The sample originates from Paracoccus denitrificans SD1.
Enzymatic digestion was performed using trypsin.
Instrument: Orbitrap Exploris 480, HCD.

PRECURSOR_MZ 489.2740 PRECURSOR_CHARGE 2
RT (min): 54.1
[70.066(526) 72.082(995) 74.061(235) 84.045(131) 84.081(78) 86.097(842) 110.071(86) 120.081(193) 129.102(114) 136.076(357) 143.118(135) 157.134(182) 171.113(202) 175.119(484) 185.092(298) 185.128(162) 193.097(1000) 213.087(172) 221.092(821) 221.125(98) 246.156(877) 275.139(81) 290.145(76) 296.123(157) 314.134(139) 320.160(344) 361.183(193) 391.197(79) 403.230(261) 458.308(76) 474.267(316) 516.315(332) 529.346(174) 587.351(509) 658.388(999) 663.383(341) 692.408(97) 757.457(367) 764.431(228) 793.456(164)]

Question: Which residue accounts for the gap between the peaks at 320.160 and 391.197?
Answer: A gap of 71.037 fits alanine (A), residue mass 71.037.

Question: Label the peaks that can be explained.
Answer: 175.12: y1; 246.16: y2; 361.18: y3; 474.27: y4; 587.35: y5; 658.39: y6; 757.46: y7; 221.09: b2; 320.16: b3; 391.20: b4; 193.10: a2; 143.12: VA-CO internal; 157.13: AL-CO internal; 171.11: VA internal; 185.13: AL internal; 72.08: immonium V; 86.10: immonium L/I; 136.08: immonium Y

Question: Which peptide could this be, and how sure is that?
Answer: GYVALLDAR
ID confidence: very strong, 99%
Also possible: none
Another precursor seems to contribute: DPTFILDR (2+, m/z 488.76): 213.09: b2; 290.15: y2; 314.13: b3; 403.23: y3; 516.32: y4; 663.38: y5; 764.43: y6